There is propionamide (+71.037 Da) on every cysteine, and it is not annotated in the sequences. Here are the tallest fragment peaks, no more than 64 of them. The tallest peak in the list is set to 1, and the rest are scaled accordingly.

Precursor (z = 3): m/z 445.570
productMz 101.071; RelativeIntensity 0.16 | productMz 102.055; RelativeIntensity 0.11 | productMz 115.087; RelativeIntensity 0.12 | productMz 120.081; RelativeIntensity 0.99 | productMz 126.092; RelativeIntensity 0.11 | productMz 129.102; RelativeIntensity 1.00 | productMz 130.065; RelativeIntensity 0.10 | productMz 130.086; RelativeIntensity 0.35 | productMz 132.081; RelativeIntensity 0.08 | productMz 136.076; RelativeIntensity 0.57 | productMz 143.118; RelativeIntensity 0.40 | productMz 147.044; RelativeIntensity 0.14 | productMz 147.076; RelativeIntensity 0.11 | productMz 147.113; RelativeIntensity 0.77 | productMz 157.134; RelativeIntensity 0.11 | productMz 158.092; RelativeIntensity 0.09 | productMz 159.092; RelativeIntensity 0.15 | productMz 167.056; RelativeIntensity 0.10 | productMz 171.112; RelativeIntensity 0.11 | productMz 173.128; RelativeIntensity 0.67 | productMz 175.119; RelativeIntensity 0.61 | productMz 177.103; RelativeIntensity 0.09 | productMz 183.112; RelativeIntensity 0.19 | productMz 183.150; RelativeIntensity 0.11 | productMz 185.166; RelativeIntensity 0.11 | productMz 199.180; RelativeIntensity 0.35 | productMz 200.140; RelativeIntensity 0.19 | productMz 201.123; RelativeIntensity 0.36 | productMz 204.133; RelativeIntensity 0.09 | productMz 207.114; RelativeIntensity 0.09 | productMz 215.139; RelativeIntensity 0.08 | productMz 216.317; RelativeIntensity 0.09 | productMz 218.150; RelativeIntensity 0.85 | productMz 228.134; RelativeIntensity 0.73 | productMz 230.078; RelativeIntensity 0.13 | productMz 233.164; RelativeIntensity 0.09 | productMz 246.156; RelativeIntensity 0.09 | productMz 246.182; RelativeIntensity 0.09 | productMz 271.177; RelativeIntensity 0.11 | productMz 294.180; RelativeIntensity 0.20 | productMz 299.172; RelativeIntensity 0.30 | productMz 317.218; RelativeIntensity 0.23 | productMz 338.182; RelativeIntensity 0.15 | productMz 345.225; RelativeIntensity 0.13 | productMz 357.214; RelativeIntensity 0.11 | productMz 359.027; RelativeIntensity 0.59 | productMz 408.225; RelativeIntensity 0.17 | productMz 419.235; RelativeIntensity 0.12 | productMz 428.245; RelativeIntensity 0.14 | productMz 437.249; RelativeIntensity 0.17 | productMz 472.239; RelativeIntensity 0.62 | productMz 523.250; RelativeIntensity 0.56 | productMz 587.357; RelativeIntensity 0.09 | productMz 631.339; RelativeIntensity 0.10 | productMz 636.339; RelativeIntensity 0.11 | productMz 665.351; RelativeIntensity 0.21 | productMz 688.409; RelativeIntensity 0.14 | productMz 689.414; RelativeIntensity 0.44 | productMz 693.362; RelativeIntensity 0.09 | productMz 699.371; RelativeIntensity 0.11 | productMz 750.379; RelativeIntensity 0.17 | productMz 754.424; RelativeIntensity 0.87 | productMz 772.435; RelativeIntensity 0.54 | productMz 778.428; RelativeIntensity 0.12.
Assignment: KLDDLGGLDNFK
ID confidence: 0.99
Share of listed intensity explained: 36%
Bond coverage: 9 of 11
Source protein: Uncharacterized AAA domain-containing protein ycf46 (ycf46, A0A891ZP19)
Location: 226-237
Residues the ladder does not order: K1-D3
Annotated peaks:
129.102	y1-H2O
120.081	F immonium
147.113	y1
228.134	int. LGG
472.239	b4
523.250	y4
130.086	y1-NH3
294.180	y2
408.225	y3
750.379	y7
338.182	y6-H2O++
357.214	b3
699.371	b7
636.339	y5
693.362	y6

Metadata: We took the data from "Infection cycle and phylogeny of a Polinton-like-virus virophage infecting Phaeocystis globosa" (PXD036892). Viral lysates: SDS lysis, SDS-PAGE and in-gel trypsin digestion, 60 min gradient. Cells: SDS lysis, bead beating and sonication, S-Trap in-solution trypsin digestion, 120 min gradient. Nano-LC-MS/MS on Q Exactive Plus or HF, positive mode, data-dependent HCD. Sample details: method: Q Exactive HF. Protease for the digest: trypsin. Which fragmentation method? HCD.